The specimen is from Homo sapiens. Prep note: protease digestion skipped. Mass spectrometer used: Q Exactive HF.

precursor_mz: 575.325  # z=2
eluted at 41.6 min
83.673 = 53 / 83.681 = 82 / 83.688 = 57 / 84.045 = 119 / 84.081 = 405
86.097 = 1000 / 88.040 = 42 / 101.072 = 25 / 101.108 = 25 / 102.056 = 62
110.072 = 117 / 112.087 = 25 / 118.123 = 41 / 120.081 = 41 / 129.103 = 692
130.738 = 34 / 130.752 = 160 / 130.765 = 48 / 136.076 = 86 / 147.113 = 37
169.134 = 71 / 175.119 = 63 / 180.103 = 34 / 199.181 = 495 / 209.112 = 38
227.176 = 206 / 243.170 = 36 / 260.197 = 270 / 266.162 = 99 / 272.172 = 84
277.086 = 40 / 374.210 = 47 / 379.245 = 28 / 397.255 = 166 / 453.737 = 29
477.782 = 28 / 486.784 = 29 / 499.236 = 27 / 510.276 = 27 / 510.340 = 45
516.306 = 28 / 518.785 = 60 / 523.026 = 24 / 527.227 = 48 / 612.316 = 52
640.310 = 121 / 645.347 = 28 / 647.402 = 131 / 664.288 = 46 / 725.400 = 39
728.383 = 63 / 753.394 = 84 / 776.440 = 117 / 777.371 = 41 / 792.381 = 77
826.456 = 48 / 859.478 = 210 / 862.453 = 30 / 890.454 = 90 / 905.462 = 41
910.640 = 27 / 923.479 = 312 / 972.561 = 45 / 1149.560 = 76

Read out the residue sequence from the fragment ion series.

The precursor appears at m/z 575.325 with charge 2+; its neutral mass is 1148.635 Da.

The y series is read from the C-terminus and starts from water plus a proton (19.018):
y2 260.197: +241.179 = possibly K + L/I
y3 397.255: +137.058 = H
y4 510.340: +113.085 = L/I
y5 647.402: +137.062 = H
y6 776.440: +129.038 = E
y7 923.479: +147.039 = M(+15.99)
Remainder from the last y ion to MH+: 226.16 = maybe L/I + L/I

b-ion ladder, read starting at the N-terminus, from a single proton (1.007):
b2 227.176: +226.169 = maybe L/I + L/I
b3 374.210: +147.034 = M(+15.99)
b5 640.310: +266.100 = possibly E + H
b6 753.394: +113.084 = L/I
b7 890.454: +137.060 = H
Step from the final b ion to the whole peptide (MH+ - H2O): 241.18 = possibly K + L/I

Reading, N- to C-terminus: {226.169}M(ox)EHLH{241.179} (unresolved stretches are given as masses). Mass does not tell L from I, so L stands for either.

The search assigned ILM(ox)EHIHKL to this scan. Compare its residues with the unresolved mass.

226.169 = IL (calculated 226.168)
241.179 = KL (calculated 241.179)
Peptide mass: 1148.638 Da (calculated).

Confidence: almost certain
Peaks accounted for:
y2: 260.197
y3: 397.255
y4: 510.340
y5: 647.402
y6: 776.440
y7: 923.479
y8 2+: 518.785
b2: 227.176
b3: 374.210
b5: 640.310
b6: 753.394
b7: 890.454
y2-NH3: 243.170
y3-H2O: 379.245
y7-CH4SO: 859.478
y7-H2O: 905.462
y8-CH4SO: 972.561
y8-CH4SO 2+: 486.784
y8-NH3 2+: 510.276
b7-CH4SO: 826.456
a2: 199.181
a5: 612.316
a6: 725.400
int(HK): 266.162
int(M(ox)E): 277.086
int(HIHK): 516.306
int(LM(ox)EH): 527.227
immonium E-H2O: 84.045
immonium K-NH3: 84.081
immonium L/I: 86.097
immonium K: 101.108
immonium E: 102.056
immonium H: 110.072